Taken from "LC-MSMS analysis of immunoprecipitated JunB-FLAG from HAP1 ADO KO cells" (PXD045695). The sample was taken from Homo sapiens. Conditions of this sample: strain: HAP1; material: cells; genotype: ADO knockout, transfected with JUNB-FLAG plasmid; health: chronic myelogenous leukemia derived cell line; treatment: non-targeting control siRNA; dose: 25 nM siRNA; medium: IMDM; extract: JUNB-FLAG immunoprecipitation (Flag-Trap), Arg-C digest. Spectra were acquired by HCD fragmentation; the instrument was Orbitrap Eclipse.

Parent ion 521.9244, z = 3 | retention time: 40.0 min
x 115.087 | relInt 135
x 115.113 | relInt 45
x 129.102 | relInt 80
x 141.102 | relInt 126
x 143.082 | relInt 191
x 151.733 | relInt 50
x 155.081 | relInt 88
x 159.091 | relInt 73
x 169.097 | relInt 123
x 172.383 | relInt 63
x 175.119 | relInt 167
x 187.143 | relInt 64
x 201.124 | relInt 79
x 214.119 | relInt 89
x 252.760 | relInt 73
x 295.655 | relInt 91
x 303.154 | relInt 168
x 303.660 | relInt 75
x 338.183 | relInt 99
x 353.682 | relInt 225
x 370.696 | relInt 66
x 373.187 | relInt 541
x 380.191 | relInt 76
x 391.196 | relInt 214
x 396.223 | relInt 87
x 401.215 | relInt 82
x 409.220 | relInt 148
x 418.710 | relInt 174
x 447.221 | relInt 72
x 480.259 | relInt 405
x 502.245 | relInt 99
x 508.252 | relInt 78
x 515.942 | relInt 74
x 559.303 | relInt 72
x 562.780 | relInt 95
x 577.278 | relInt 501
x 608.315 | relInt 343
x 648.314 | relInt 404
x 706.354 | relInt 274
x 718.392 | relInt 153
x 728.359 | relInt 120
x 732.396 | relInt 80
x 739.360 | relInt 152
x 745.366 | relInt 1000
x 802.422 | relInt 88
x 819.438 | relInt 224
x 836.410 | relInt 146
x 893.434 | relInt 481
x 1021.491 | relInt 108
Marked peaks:
893.434 → y8
480.259 → y4
608.315 → y5
143.082 → b2
418.710 → y7 2+
175.119 → y1
739.360 → y6
409.220 → y3
836.410 → y7
115.087 → a2
728.359 → b8
1021.491 → y9
338.183 → y2
214.119 → b3
396.223 → internal LQGP
447.221 → y8 2+
Possible sequences:
1. AAADTLQGPMQAAYR (confidence 0.99)
Mods: none; Elemental formula: C66H106N20O22S; Monoisotopic mass: 1562.7511 Da; Precursor error: +0.2 ppm; Explained intensity: 34%; Cleavages seen: 11 of 14; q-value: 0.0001; Protein: Enhancer of mRNA-decapping protein 4 (EDC4, Q6P2E9); Protein's organism: Homo sapiens; Observed mass: 1562.751 Da